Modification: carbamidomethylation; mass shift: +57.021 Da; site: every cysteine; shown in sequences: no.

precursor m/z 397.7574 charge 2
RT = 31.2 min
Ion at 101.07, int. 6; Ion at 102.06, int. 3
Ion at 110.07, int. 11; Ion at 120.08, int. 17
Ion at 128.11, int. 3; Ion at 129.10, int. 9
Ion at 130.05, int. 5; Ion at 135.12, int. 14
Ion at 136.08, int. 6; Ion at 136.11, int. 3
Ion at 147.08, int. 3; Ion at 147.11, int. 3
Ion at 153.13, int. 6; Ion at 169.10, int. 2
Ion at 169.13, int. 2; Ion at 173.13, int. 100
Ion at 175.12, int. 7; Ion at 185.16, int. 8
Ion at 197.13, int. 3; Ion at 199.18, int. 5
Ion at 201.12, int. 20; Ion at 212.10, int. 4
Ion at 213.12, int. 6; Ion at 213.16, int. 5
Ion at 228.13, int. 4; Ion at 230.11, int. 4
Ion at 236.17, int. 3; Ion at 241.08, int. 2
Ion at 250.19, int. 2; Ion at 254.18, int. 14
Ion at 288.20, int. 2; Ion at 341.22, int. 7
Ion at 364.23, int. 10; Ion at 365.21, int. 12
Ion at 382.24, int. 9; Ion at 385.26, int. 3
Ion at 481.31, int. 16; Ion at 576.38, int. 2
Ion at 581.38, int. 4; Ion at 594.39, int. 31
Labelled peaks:
imm Q	101.07
y1-H2O	135.12
y1-NH3	136.11
y1	153.13
a2	173.13
internal LV-CO	185.16
b2	201.12
internal QT-H2O	212.10
internal LV	213.16
internal VQ	228.13
internal QT	230.11
y2-H2O	236.17
y2	254.18
internal LVQ	341.22
y3-H2O	364.23
y3-NH3	365.21
y3	382.24
y4	481.31
y5-H2O	576.38
y5	594.39
Likeliest peptide: SLLVQTK(+6), probability 0.99
Modifications: a heavy SILAC label on K7
Precursor mass error: -0.3 ppm
Intensity explained: 74%
Cleavages seen: 5 of 6
Neutral mass: 793.500 Da

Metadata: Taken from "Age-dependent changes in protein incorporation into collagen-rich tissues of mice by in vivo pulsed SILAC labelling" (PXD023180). Species of origin: Mus musculus. Conditions of this sample: treatment: pulsed SILAC heavy lysine diet. The proteins underwent trypsin digestion. The fragments were produced by HCD.